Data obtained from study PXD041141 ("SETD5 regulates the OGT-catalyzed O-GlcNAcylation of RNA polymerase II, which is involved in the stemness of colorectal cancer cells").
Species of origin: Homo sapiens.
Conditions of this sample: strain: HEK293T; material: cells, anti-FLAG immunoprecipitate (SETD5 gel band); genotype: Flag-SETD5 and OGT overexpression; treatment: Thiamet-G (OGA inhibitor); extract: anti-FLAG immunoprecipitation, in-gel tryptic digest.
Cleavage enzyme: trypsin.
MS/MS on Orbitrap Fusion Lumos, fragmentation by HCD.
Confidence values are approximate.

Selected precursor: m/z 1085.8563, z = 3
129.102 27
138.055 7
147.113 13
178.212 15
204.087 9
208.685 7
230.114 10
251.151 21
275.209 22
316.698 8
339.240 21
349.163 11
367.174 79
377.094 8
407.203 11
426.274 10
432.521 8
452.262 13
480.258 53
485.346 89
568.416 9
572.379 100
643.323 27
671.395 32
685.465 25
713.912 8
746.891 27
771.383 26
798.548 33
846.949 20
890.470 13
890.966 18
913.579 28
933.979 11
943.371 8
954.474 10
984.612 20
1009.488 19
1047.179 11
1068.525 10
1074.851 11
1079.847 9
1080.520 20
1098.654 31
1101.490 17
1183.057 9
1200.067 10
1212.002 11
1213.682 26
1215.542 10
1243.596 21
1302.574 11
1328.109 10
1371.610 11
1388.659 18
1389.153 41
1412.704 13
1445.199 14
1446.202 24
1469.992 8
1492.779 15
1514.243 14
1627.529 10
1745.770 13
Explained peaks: 147.11 y1; 275.21 y2; 485.35 y4; 572.38 y5; 685.47 y6; 798.55 y7; 913.58 y8; 984.61 y9; 1098.65 y10; 1213.68 y11; 671.40 y12(2+); 1492.78 y13; 746.89 y13(2+); 846.95 y15(2+); 890.47 y16(2+); 933.98 y17(2+); 1388.66 y25(2+); 1445.20 y26(2+); 1009.49 y27(3+); 230.11 b2; 367.17 b3; 480.26 b4; 643.32 b5; 771.38 b6; 1215.54 b10; 1302.57 b11; 129.10 y1-H2O; 349.16 b3-H2O; 1745.77 b16-H2O; 452.26 a4; 1079.85 p-H2O(3+); 251.15 HL internal; 339.24 PLK internal; 426.27 SPLK internal; 890.97 y16(2+) 13C; 1389.15 y25(2+) 13C
Sequences that fit:
* TQHLYQSNENSSSSSIC(triox)KDNADLLSPLKK - high, 85%
PTMs: trioxidation on C17; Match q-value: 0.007; Organism: Homo sapiens